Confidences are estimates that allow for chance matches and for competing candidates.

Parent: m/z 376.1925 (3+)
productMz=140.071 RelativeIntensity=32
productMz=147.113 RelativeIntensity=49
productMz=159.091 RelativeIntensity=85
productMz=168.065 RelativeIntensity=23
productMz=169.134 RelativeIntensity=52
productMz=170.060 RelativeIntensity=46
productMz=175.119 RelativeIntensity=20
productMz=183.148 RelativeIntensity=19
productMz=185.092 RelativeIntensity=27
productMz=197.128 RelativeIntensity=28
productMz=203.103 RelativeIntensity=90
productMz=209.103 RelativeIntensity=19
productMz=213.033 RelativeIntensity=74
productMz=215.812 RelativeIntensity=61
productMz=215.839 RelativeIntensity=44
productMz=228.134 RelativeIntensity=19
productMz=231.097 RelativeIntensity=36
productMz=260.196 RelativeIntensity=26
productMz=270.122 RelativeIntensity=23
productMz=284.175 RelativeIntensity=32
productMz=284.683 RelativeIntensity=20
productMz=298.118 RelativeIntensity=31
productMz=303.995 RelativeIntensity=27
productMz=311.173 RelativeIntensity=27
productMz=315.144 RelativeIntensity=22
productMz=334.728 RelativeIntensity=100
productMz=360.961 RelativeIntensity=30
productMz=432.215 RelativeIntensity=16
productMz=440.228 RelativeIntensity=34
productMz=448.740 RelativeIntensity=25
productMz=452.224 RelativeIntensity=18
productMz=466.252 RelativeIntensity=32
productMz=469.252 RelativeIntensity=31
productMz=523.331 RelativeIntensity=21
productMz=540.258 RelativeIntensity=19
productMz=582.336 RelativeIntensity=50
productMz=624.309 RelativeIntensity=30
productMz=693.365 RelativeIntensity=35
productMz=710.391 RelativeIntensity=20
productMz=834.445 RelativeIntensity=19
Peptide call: TEWQLNAHK
Reliability: 99%
Precursor mass error: -0.9 ppm
Intensity explained: 36%
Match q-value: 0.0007
Annotation: 147.11 is y(1); 284.18 is y(2); 469.25 is y(4); 582.34 is y(5); 710.39 is y(6); 448.74 is y(7)^2+; 231.10 is b(2); 452.22 is y(4)-NH3; 693.37 is y(6)-NH3; 440.23 is y(7)-NH3^2+; 203.10 is a(2); 159.09 is imm. W

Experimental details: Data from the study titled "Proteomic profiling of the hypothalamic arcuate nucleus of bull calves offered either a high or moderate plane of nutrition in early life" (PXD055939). Organism of origin: Bos taurus. The sample: material: hypothalamic arcuate nucleus. The enzyme used for digestion was trypsin. MS instrument: Q Exactive HF | fragmentation: HCD.